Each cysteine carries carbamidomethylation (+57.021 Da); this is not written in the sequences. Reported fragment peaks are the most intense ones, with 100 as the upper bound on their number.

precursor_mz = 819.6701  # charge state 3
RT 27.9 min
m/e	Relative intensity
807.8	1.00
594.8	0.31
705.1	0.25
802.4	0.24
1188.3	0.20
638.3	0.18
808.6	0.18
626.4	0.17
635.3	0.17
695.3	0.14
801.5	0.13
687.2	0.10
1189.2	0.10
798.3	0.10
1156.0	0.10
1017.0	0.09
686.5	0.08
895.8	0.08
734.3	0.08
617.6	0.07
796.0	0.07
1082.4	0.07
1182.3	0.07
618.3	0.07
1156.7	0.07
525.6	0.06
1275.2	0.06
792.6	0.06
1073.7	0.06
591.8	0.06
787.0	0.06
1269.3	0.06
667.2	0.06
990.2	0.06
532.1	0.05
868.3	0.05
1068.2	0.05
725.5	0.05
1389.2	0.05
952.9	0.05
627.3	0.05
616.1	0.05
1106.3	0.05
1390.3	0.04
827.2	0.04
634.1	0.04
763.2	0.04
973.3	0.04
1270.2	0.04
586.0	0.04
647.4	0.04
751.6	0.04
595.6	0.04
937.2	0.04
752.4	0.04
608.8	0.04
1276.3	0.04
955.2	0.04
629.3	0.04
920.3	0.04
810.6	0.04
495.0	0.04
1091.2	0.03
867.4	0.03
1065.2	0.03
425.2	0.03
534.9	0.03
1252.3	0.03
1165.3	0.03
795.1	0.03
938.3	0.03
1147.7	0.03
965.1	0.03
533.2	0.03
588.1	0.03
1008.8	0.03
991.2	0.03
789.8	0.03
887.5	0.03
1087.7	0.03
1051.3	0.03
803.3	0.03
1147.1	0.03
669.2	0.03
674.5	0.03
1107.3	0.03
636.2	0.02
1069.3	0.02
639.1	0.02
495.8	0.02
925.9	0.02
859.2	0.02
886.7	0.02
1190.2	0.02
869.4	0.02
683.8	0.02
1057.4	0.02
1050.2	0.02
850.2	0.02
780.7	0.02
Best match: QHMDPDGSSINSPTYCNQMM(+15.99)K
Reliability: likely, 80%
Could also be: QHMDPDGSSINSPTYCNQM(+15.99)MK [unlikely, 20%]
Same sequence; the site is what is uncertain.
Neutral mass: 2455.988 Da
Peak identities (first sequence): [(425.2, "y3"), (594.8, "y9++"), (626.4, "b12-H2O++"), (635.3, "b12++"), (638.3, "y10++"), (686.5, "y11-H2O++"), (695.3, "y11++"), (807.8, "b15-NH3++"), (868.3, "b8"), (869.4, "b8 M+1"), (895.8, "b16++"), (1017.0, "b18++"), (1156.0, "b20++ or y20-H2O++"), (1188.3, "y9"), (1189.2, "y9 M+1")]

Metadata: The specimen is from Mus musculus. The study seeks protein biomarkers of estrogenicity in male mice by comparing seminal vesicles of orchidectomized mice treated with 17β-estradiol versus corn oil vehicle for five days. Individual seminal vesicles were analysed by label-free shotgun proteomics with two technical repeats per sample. Conditions of this sample: strain: CD-1; material: seminal vesicle; health: orchidectomized; treatment: vehicle (corn oil); time: 5 days daily injection, 24 h after last dose. Digestion protease: trypsin. Spectra from LTQ Orbitrap Velos. Fragment masses are of low resolution, good to about 0.5 m/z.